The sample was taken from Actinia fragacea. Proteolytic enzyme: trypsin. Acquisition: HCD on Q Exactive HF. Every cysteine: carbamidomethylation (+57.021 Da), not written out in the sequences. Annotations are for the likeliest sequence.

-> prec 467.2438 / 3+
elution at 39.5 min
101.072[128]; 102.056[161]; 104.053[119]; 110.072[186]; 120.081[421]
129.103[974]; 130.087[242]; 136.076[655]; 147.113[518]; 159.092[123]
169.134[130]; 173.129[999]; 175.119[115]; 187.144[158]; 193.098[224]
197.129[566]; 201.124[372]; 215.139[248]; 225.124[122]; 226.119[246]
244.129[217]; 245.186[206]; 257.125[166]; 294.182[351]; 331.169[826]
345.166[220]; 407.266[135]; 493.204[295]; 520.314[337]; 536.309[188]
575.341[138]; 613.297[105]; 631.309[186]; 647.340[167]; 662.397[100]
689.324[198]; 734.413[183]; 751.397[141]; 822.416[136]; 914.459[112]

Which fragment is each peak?
* 147.11 = y1 +K
* 294.18 = y2 +F
* 407.27 = y3 +L
* 536.31 = y4 +E
* 751.40 = y6 +SQ
* 914.46 = y7 +Y
* 129.10 = y1-H2O
* 130.09 = y1-NH3
* 647.34 = y5-NH3
* 225.12 = b2-H2O
* 631.31 = b5-H2O
* 102.06 = a1
* 215.14 = a2
* 101.07 = Imm-Q
* 120.08 = Imm-F
* 136.08 = Imm-Y

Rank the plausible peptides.
ELDKYSQELFK
Assignment confidence: confident, 99%
Also possible: none found

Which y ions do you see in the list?
y1, y2, y3, y4, y6 and y7.

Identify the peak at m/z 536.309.
m/z 536.309 = y4; the last 4 residues (ELFK), charge 1+.